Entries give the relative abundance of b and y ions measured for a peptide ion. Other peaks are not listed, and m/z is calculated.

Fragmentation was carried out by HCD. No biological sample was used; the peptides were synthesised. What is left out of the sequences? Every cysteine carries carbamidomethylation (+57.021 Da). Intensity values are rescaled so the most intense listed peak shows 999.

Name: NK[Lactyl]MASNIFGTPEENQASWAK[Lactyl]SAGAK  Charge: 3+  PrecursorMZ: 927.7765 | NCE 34
  147.113:187 y1
  218.150:86 y2
  275.171:282 y3
  315.166:999 b2
  346.208:283 y4
  433.241:665 y5
  446.207:347 b3
  517.244:351 b4
  518.250:83 b9++
  604.276:57 b5
  633.357:456 y6
  704.394:631 y7
  718.319:218 b6
  823.394:188 y15++
  831.403:579 b7
  890.473:379 y8
  977.505:815 y9
  1048.542:685 y10
  1136.541:61 b10
  1176.601:161 y11
  1290.644:208 y12
  1419.686:139 y13
  1645.782:222 y15

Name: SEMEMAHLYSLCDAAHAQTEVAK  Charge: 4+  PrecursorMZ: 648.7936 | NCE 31
  147.113:427 y1
  217.082:999 b2
  218.150:314 y2
  274.158:4 y5++
  295.159:4 y8+++
  317.218:104 y3
  338.187:9 y6++
  348.122:24 b3
  408.654:4 b7++
  434.203:21 y12+++
  442.235:257 y8++
  446.261:41 y4
  465.196:10 b8++
  471.898:16 y13+++
  477.165:37 b4
  477.754:60 y9++
  513.272:122 y10++
  547.309:62 y5
  570.786:110 y11++
  590.244:1 b10++
  638.644:94 y17+++
  639.936:15 b17+++
  650.801:109 y12++
  662.323:71 y18+++
  675.367:72 y6
  679.243:6 b6
  706.003:90 y19+++
  707.343:71 y13++
  716.305:7 b19+++
  746.404:200 y7
  749.017:121 y20+++
  750.859:192 y14++
  792.342:5 b21+++
  792.698:421 y21+++
  816.302:17 b7
  832.391:247 y15++
  835.712:10 y22+++
  855.352:7 b15++
  883.463:145 y8
  888.933:117 y16++
  929.386:2 b8
  954.500:44 y9
  957.462:78 y17++
  992.981:11 y18++
  1025.537:16 y10
  1058.501:33 y19++
  1140.564:1 y11
  1179.481:8 b10

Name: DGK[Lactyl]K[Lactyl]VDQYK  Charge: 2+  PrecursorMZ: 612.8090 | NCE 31
  147.113:305 y1
  173.056:112 b2
  310.176:272 y2
  326.669:8 y5++
  373.172:999 b3
  394.195:2 b6++
  426.727:55 y6++
  438.235:202 y3
  526.785:230 y7++
  553.262:565 y4
  573.288:174 b4
  652.330:754 y5
  672.356:41 b5
  787.383:30 b6
  852.446:946 y6
  915.442:14 b7
  1052.562:62 y7
  1078.505:15 b8
  1109.584:3 y8

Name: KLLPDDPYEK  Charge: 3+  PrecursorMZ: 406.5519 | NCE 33
  147.113:882 y1
  242.186:102 b2
  268.639:427 y4++
  276.155:280 y2
  355.270:999 b3
  439.219:703 y3
  452.323:68 b4
  536.271:883 y4
  567.350:265 b5
  682.377:125 b6